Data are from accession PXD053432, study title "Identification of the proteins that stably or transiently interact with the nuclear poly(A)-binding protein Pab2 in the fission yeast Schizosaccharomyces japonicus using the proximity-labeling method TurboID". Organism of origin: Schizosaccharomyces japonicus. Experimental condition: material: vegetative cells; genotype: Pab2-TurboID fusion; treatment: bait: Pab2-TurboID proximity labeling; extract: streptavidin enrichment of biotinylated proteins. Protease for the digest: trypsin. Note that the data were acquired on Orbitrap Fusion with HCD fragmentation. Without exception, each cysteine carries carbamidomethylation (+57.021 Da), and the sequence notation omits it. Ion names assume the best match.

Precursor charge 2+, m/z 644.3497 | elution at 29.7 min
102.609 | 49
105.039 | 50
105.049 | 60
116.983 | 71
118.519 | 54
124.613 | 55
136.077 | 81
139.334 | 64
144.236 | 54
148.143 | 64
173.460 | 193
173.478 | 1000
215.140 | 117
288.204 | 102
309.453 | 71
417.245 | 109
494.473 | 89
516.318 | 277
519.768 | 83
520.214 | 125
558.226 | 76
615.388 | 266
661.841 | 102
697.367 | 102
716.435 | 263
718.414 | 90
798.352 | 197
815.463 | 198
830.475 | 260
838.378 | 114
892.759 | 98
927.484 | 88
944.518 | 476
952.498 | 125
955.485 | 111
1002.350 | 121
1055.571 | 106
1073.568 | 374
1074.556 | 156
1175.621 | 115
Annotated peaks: 215.140 b2; 288.204 y2; 417.245 y3; 516.318 y4; 615.388 y5; 716.435 y6; 830.475 y7; 927.484 y8-NH3; 944.518 y8; 1073.568 y9
Possible peptides:
- LTENNTVVEIR (0.99)
Modified residues: none
Calculated mass: 1286.6830 Da
Intensity explained: 38%
Observed mass: 1286.685 Da